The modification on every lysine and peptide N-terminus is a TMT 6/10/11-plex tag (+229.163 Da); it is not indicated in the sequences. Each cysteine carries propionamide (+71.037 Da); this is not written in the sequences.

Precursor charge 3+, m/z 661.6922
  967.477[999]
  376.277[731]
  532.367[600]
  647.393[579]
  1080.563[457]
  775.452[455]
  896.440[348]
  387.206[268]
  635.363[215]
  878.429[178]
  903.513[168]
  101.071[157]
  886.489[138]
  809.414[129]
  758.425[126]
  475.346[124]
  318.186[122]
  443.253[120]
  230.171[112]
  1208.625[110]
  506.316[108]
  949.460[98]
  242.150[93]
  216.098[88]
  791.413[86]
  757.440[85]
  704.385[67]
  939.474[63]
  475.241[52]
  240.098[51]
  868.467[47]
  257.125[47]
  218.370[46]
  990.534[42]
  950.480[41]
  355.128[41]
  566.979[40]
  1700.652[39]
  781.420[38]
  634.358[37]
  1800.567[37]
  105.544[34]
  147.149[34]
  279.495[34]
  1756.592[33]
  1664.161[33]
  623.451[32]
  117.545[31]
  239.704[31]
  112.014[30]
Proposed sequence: YLECSALQQDGVK
Conf.: 0.99
PTMs: only the fixed ones; Matched intensity: 80%; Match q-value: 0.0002; Protein match: Rho-related GTP-binding protein RhoG (Rhog, P84096)
Peak annotations: 376.277 [y1 +K] | 475.346 [y2 +V] | 532.367 [y3 +G] | 647.393 [y4 +D] | 775.452 [y5 +Q] | 903.513 [y6 +Q] | 506.316 [b2 +YL] | 635.363 [b3 +E] | 809.414 [b4 +C] | 896.440 [b5 +S] | 967.477 [b6 +A] | 1080.563 [b7 +L] | 1208.625 [b8 +Q] | 757.440 [y5-H2O] | 758.425 [y5-NH3] | 886.489 [y6-NH3] | 443.253 [y6-H2O++] | 878.429 [b5-H2O] | 949.460 [b6-H2O] | 242.150 [internal LQ] | 257.125 [internal QQ] | 101.071 [immonium Q] | 230.171 [tag ion]

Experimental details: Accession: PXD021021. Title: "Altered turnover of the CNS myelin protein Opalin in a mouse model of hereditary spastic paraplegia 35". Taxon: Mus musculus. Myelin purified from brain by sucrose gradient; acetone precipitation, DTT reduction, acrylamide alkylation, trypsin digestion, TMTsixplex labelling, OFFGEL fractionation (12 fractions), StageTip desalting; Easy-nLC C18 60 min gradient, Orbitrap Velos HCD top10. The sample: material: brain myelin; mixed conditions: wild type and FA2H knockout at 6, 13 and 17 months. Peptides were produced with trypsin as the protease. Data acquired on LTQ Orbitrap Velos. Fragment m/z values are singly charged equivalents where a charge could be assigned, and as recorded otherwise.